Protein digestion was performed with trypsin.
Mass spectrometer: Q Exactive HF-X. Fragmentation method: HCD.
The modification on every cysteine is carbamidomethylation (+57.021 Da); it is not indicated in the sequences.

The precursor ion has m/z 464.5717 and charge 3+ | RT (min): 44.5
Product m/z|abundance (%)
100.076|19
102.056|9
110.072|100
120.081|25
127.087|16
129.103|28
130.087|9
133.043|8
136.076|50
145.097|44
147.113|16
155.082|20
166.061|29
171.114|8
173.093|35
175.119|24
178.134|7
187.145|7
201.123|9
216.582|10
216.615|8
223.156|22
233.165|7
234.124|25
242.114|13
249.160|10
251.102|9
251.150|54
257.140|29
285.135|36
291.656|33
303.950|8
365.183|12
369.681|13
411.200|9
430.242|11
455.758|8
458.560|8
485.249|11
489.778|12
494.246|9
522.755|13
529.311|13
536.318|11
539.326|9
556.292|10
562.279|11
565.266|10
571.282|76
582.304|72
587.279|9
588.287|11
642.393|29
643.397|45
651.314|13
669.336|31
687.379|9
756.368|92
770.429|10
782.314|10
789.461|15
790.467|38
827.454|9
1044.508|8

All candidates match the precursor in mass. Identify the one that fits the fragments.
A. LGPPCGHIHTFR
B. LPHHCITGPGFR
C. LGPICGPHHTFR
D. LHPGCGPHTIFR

Answer: D

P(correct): 0.99
Peak assignments: H immonium (110.07), y10^2 (571.28), b2 (251.15), F immonium (120.08), y1 (175.12), a2 (223.16), y9^2 (522.76), y10-18^2 (562.28), y4 (536.32), y6 (770.43), y8^2 (494.25), y7 (827.45), y9 (1044.51), C(cam) immonium (133.04)
Probably mixed in: HFIVPASR (2+, m/z 463.76): b2 (285.14), y4 (430.24), y5 (529.31), y6 (642.39), y7 (789.46)